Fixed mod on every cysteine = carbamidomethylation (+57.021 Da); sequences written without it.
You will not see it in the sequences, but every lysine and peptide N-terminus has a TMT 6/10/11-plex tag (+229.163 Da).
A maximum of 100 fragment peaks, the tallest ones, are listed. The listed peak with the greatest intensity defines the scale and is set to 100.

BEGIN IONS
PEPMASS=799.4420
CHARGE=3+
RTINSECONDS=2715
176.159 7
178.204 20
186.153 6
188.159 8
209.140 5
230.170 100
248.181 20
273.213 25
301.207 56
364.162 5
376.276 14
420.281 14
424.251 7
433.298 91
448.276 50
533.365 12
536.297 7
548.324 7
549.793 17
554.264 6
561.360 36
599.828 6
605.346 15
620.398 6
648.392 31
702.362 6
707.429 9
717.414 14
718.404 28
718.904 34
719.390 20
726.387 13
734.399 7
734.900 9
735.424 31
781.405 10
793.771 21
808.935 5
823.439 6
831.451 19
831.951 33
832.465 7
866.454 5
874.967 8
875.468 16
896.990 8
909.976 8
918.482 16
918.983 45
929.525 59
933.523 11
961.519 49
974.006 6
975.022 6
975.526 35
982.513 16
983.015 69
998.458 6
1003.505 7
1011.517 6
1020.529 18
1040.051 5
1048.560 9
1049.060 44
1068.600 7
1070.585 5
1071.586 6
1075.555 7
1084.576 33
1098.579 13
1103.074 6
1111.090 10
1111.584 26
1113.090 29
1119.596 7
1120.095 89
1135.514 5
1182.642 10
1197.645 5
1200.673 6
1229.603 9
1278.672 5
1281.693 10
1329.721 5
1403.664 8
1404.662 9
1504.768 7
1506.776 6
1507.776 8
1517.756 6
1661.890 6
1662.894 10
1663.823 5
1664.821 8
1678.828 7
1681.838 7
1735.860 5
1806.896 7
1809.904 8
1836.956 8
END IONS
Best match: AFLSSPEHVNRPINGN(deam)GK, 0.99
PTMs: deamidation on N16; Monoisotopic mass: 2395.3014 Da; Backbone bonds with an ion: 14 of 17
Interpreted peaks: 230.17 tag ion, 273.21 a1+, 301.21 b1+, 364.16 internal-PEH, 376.28 y1+, 420.28 a2+, 433.30 y2+, 448.28 b2+, 533.37 a3+, 548.32 y3+, 549.79 b8++, 561.36 b3+, 605.35 y4+, 620.40 a4+, 648.39 b4+, 702.36 y5-NH3+, 707.43 a5+, 717.41 b5-H2O+, 718.40 y11++, 718.90 y11++ iso1, 719.39 y5+, 734.40 b11++, 734.90 b11++ iso1, 735.42 b5+, 793.77 p-NH3+++, 831.45 y13++, 831.95 y13++ iso1, 866.45 y14-NH3++, 874.97 y14++, 875.47 y14++ iso1, 909.98 y15-NH3++, 918.48 y15++, 929.53 y7+, 933.52 a7+, 961.52 b7+, 974.01 b16-NH3++, 975.02 y16++, 982.51 b16++, 1040.05 y17-NH3++, 1048.56 y17++, 1068.60 y8-NH3+, 1070.59 a8+, 1071.59 a8+ iso1, 1098.58 b8+, 1182.64 y9-NH3+, 1197.65 b9+, 1661.89 y13+, 1662.89 y13+ iso1

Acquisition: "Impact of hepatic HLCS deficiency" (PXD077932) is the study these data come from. The origin of the sample is Mus musculus. Sample conditions: run type: fraction series; material: liver; genotype: Hlcs floxed; time: 24 h fasted; tmt mix: eGFP-injected control and iCre-injected Hlcs liver knockout; fraction: 8. The digest was prepared with trypsin. Run on Orbitrap Fusion Lumos, fragmented with HCD.